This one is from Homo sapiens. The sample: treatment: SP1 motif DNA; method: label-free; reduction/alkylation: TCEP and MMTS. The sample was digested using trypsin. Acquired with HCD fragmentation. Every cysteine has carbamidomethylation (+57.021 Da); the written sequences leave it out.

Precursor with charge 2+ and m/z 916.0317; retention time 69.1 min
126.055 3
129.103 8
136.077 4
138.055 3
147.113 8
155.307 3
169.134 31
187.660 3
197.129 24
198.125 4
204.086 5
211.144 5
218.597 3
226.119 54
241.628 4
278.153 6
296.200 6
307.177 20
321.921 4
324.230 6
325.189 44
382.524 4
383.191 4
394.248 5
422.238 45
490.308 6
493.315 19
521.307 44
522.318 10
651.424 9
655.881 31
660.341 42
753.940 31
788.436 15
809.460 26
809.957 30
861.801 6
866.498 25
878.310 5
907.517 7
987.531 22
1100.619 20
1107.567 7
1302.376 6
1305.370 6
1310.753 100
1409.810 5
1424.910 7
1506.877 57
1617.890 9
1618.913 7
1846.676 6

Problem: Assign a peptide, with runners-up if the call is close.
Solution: VPQPVPLIAQKPVGEMK (near certain)

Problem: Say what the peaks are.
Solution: 1310.753 = y12; 1506.877 = y14; 226.119 = int(PQ); 422.238 = b4; 521.307 = b5; 325.189 = b3; 660.341 = y6; 655.881 = y12²⁺; 169.134 = a2; 753.940 = y14²⁺; 809.957 = y15-NH3²⁺ isotope; 809.460 = y15-NH3²⁺; 866.498 = y16²⁺; 197.129 = b2; 987.531 = y9; 1100.619 = y10; 307.177 = b3-H2O; 493.315 = a5; 788.436 = y7; 651.424 = int(PLIAQK); 129.103 = y1-H2O; 147.113 = y1; 907.517 = prec-NH3²⁺; 278.153 = y2; 324.230 = int(PLI); 211.144 = int(PL); 394.248 = a4; 198.125 = int(PQ-CO); 383.191 = int(PVGE)

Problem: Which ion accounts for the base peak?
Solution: The identity of the m/z 1310.753 peak is y12: the last 12 residues (PLIAQKPVGEMK), charge 1+.

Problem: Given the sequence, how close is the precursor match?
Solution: The deviation from the calculated m/z of 916.0291 is +2.8 ppm.

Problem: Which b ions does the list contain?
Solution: b2, b3, b4 and b5.

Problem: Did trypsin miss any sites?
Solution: None present.